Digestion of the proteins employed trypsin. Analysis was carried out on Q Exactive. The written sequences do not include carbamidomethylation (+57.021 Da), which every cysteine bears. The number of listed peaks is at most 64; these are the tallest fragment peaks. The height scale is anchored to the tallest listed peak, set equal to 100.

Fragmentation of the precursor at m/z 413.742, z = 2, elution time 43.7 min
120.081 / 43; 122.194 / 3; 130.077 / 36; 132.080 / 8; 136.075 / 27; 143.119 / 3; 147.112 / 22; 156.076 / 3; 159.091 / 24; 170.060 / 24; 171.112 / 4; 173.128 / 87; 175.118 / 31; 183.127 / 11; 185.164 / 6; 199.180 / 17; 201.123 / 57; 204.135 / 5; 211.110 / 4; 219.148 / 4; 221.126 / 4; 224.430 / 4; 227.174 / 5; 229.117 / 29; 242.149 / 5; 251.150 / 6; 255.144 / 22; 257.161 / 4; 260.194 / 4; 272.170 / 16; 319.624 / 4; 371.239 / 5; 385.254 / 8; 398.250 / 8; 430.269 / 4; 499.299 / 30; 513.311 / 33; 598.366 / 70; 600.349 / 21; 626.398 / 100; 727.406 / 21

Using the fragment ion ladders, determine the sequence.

Precursor m/z 413.742, charge 2+, neutral mass 825.469 Da.

y-ion ladder, read starting at the C-terminus, from H2O plus a proton (19.018):
y1 175.118: +156.100 = R
y2 272.170: +97.052 = P
y3 385.254: +113.084 = L/I
y4 499.299: +114.045 = N
y5 598.366: +99.067 = V
y6 727.406: +129.040 = E
MH+ - last y ion: 99.07 = V

The peptide comes out as VEVNIPR, calculated mass 825.471 Da. The ladders do not distinguish L from I.

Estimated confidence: 0.99
Peak annotations: y(1) at 175.118, a(2) at 201.123, b(2)-H2O at 211.110, b(2) at 229.117, y(2)-NH3 at 255.144, y(2) at 272.170, y(3) at 385.254, y(4) at 499.299, y(5) at 598.366, y(6) at 727.406